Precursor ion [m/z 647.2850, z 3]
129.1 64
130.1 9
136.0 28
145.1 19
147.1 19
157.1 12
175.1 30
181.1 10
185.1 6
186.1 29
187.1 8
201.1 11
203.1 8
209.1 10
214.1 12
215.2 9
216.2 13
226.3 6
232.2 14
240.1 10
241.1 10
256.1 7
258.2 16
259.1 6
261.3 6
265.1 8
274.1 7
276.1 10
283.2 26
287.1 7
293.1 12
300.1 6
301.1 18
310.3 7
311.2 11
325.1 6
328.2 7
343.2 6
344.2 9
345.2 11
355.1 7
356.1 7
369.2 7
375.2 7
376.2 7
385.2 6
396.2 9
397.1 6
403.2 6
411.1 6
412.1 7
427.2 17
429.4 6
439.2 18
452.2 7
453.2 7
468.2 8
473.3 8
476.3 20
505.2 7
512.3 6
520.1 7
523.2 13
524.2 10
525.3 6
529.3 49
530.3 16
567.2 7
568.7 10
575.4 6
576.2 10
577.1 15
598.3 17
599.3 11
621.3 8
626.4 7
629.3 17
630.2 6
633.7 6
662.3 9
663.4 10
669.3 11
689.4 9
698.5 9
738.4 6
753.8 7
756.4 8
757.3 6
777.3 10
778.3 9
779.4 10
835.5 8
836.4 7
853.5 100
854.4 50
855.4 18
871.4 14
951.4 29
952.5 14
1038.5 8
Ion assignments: {"175.1": "y1 +R", "529.3": "y4 +PQE", "854.4": "y7 +SAS(+79.97)", "951.4": "y8 +P", "476.3": "y8^2", "626.4": "y11^2 +DGK", "145.1": "b2 +SG", "232.2": "b3 +S", "576.2": "b6 +SQE", "689.4": "b7 +L", "512.3": "y4-NH3", "598.3": "y5-H3PO4", "669.3": "y6-H3PO4", "756.4": "y7-H3PO4", "853.5": "y8-H3PO4", "530.3": "y4 isotope", "855.4": "y7 isotope", "952.5": "y8 isotope"}
Best hit: SGSSQELDGKPSAS(+79.97)PQER
Confidence: 0.95
Molecular formula: C74H123N24O35P | Bond coverage: 8 of 17 | Organism: Mus musculus | Precursor neutral mass: 1938.833 Da

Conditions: The sample was obtained from Mus musculus. MS used: Orbitrap Fusion Lumos. Fragment m/z values are accurate only to about 0.5.